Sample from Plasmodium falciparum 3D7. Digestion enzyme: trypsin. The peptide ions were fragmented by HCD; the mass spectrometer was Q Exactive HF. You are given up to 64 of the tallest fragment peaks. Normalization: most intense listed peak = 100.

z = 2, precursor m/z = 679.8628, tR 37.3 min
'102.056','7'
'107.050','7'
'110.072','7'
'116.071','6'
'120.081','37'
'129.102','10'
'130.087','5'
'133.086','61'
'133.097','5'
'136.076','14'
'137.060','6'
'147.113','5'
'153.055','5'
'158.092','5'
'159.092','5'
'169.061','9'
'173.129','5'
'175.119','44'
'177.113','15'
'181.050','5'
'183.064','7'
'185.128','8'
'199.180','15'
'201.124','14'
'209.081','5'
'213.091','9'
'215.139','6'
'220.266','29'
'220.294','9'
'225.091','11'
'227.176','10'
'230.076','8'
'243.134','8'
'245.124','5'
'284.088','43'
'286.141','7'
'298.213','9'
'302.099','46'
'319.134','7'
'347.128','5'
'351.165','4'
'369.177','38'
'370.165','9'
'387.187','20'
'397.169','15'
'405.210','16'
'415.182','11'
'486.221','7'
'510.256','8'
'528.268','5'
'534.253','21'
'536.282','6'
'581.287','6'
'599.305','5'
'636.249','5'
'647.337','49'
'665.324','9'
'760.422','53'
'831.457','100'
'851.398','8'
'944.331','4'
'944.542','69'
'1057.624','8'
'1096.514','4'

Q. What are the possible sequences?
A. EGDILALLETER (near certain, 99%)

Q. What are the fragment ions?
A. 102.056 [a1], 158.092 [y1-NH3], 169.061 [b2-H2O], 175.119 [y1], 185.128 [int LA], 199.180 [int IL-CO], 215.139 [int LE-CO], 227.176 [int IL], 243.134 [int LE], 284.088 [b3-H2O], 286.141 [int GDI], 298.213 [int ILA], 302.099 [b3], 387.187 [a4], 397.169 [b4-H2O], 405.210 [y3], 415.182 [b4], 510.256 [b5-H2O], 528.268 [b5], 534.253 [y4], 599.305 [b6], 647.337 [y5], 760.422 [y6], 831.457 [y7], 944.542 [y8], 1057.624 [y9]

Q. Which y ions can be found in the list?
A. y1, y3, y4, y5, y6, y7, y8 and y9.

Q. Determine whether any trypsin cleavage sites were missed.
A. Missed cleavages: none.

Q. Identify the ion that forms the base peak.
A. The annotation at m/z 831.457 is y7, which stands for the last 7 residues (ALLETER), charge 1+.